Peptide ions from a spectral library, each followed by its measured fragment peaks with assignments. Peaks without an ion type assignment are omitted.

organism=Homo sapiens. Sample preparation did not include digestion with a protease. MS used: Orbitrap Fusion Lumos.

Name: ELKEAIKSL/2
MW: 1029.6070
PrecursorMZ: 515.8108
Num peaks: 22
132.10 6 y1
215.14 10 a2
219.13 6 y2
243.13 2 b2
347.23 3 y3
353.22 3 b3-H2O
482.26 5 b4-H2O
531.35 6 y5
553.30 2 b5-H2O
642.38 2 y6-H2O
660.39 14 y6
666.38 6 b6-H2O
684.39 3 b6
770.48 2 y7-H2O
771.46 4 y7-NH3
788.49 38 y7
794.48 3 b7-H2O
812.49 3 b7
881.51 26 b8-H2O
899.52 18 b8
901.57 18 y8
1030.61 100 parent
ID confidence: 90%

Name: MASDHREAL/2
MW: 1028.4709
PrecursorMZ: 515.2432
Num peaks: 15
104.05 7 imm M
132.10 2 y1
175.09 15 a2
203.08 4 b2
203.14 2 y2
313.17 4 y5++
370.69 4 y6++
405.20 3 y7-H2O++
440.71 3 y8-H2O++
449.69 3 b8++
625.34 38 y5
740.37 4 y6
827.40 81 y7
898.44 45 y8
1029.47 100 parent
ID confidence: 99%